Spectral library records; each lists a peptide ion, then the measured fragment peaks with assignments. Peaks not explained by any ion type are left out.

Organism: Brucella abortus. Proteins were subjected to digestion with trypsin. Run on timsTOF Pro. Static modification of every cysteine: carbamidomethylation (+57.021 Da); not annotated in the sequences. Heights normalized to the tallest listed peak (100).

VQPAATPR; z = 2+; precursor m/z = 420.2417
228.137;3 [b2],
255.150;10 [y2-NH3],
272.175;3 [y2],
306.673;2 [y6++],
307.180;6 [b3-H2O],
341.185;3 [internal PAAT],
361.705;5 [y7-H2O++],
426.245;3 [y4-H2O],
444.260;10 [y4],
515.296;27 [y5],
568.321;13 [b6],
594.336;6 [y6-H2O],
595.319;7 [y6-NH3],
612.346;100 [y6],
723.380;3 [y7-NH3]
Match probability: 99%

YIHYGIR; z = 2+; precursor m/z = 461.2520
249.159;4 [a2],
251.150;2 [internal IH],
273.135;6 [internal HY-CO],
301.129;3 [internal HY],
328.196;2 [y3-NH3],
345.224;15 [y3],
358.149;3 [internal HYG],
379.721;5 [y6++],
396.206;2 [b3-H2O],
414.215;10 [b3],
471.235;2 [internal IHYG],
491.264;4 [y4-NH3],
508.288;69 [y4],
628.322;7 [y5-NH3],
645.347;100 [y5],
758.431;6 [y6],
921.499;4 [parent]
Match probability: 99%

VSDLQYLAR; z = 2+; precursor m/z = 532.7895
284.123;10 [b3-H2O],
302.134;33 [b3],
316.149;10 [internal SDL],
439.744;11 [y7++],
522.303;75 [y4],
650.359;63 [y5],
763.452;24 [y6],
878.475;42 [y7],
965.506;100 [y8]
Match probability: 99%

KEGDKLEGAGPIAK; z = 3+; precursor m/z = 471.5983
327.672;22 [b6-NH3++],
430.190;33 [b4],
485.313;39 [y5],
578.322;23 [y12++],
613.366;25 [y7],
633.840;32 [b13++],
742.403;100 [y8],
985.493;30 [b10]
Match probability: 99%